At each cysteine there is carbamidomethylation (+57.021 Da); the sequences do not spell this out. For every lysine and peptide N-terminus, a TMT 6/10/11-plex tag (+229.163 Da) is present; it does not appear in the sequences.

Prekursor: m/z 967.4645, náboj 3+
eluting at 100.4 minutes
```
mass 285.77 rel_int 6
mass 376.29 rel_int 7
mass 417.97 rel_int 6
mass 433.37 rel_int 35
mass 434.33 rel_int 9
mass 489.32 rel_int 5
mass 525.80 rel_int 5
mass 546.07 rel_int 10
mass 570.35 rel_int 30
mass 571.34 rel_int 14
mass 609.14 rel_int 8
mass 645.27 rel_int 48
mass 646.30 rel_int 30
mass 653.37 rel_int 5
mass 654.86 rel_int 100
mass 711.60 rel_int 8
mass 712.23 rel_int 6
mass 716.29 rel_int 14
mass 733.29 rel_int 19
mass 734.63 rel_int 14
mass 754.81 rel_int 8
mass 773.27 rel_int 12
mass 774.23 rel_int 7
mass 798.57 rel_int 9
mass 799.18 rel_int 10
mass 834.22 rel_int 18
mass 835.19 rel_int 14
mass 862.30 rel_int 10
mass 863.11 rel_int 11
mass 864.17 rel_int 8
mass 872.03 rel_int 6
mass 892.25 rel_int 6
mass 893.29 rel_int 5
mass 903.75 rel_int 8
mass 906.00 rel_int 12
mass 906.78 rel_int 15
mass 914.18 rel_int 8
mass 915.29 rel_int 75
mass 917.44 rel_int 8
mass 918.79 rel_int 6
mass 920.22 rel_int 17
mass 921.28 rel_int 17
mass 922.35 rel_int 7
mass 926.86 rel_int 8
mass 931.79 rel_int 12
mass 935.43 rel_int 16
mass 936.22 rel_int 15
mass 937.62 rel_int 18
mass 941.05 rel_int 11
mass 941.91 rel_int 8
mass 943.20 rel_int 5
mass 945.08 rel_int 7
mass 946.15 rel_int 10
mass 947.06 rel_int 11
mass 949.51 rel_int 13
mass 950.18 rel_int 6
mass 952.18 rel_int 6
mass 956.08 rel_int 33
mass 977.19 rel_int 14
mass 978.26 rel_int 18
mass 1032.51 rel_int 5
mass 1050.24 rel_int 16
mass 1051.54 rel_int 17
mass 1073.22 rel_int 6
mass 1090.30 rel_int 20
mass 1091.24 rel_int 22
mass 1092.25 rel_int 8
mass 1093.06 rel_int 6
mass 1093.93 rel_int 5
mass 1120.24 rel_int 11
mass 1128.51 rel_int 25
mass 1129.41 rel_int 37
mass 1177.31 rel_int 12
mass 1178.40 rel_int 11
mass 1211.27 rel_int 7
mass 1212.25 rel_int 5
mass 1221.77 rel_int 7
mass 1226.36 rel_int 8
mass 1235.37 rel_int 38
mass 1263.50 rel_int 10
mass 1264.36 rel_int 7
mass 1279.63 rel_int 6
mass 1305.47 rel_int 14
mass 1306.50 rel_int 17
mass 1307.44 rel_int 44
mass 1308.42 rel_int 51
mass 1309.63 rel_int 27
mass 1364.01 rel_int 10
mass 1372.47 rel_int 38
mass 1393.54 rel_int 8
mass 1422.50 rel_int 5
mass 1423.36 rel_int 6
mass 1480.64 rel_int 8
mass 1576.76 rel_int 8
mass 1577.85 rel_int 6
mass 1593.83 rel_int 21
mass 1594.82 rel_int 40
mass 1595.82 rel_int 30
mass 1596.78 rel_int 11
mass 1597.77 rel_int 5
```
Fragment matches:
b3: 645.27
y9: 1307.44
y2: 433.37
y3: 570.35
y20++: 1128.51
b14: 1593.83
y4: 733.29
y13++ or y5: 834.22
b6: 920.22
y3 iso1: 571.34
b4: 716.29
b11: 1305.47
y15++: 906.00
b5: 773.27
y14++: 862.30
b22++: 1263.50
y2 iso1: 434.33
y12++: 798.57
y11++: 754.81
y1: 376.29
b5 iso1: 774.23
y5++: 417.97
y3++: 285.77
y7++: 525.80
b11++: 653.37
y7-H2O: 1032.51
Matches:
1. NWDAGFGLSGASSNPCSETYHGK | high, 99%
Calculated monoisotopic mass: 2899.3601 Da; Explained intensity: 27%; Precursor neutral mass: 2899.372 Da

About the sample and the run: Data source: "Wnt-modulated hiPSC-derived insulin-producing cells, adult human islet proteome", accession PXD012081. organism=Homo sapiens. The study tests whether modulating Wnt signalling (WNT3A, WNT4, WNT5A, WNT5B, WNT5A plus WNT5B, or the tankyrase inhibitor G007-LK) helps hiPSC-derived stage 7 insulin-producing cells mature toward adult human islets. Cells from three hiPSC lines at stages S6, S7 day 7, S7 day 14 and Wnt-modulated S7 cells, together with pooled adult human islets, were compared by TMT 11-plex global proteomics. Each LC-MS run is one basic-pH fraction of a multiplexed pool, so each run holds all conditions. Conditions of this sample: run type: fraction series; material: hiPSC-derived pancreatic endocrine cells and adult pancreatic islets (mixed in TMT pool); extract: basic pH reversed-phase peptide fraction. The protease here was trypsin. Tandem mass spectra were obtained on Orbitrap Fusion by means of CID fragmentation. Fragment masses are of low resolution, good to about 0.5 m/z.